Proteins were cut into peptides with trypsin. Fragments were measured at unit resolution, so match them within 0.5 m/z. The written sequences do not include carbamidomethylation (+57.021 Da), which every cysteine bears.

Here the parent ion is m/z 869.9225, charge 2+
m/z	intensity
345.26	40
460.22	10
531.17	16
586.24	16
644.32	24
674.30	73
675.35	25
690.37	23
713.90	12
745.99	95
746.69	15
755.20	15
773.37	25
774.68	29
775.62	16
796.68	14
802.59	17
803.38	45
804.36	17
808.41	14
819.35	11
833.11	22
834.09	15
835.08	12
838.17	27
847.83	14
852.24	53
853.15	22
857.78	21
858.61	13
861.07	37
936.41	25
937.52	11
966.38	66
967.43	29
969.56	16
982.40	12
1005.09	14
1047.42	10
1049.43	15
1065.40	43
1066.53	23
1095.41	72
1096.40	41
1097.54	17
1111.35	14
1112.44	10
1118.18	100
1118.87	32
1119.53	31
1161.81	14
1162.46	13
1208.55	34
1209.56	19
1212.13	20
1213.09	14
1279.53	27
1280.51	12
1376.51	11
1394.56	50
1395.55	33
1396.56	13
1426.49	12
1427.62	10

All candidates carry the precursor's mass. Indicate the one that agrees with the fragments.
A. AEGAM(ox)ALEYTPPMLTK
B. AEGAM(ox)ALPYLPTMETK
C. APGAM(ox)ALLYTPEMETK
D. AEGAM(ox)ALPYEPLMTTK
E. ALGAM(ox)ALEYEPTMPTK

Select E (ALGAM(ox)ALEYEPTMPTK). b and y ion matches: 1 for A, 3 for B, 4 for C, 5 for D and 18 for E.

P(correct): 99%
Labelled peaks:
674.30 y6+
1095.41 y9+
966.38 y8+
1394.56 b13+
803.38 y7+
1065.40 b10+
1096.40 y9+ isotope
345.26 y3+
861.07 p-H2O++
1208.55 y10+
1395.55 b13+ isotope
967.43 y8+ isotope
1279.53 y11+
675.35 y6+ isotope
773.37 b8+
936.41 b9+
644.32 b7+
1066.53 b10+ isotope
1209.56 y10+ isotope
804.36 y7+ isotope
531.17 b6+
1162.46 b11+
713.90 y12++
1426.49 y12+
1280.51 y11+ isotope
937.52 b9+ isotope
1376.51 b13-H2O+
1427.62 y12+ isotope
460.22 b5+
1047.42 b10-H2O+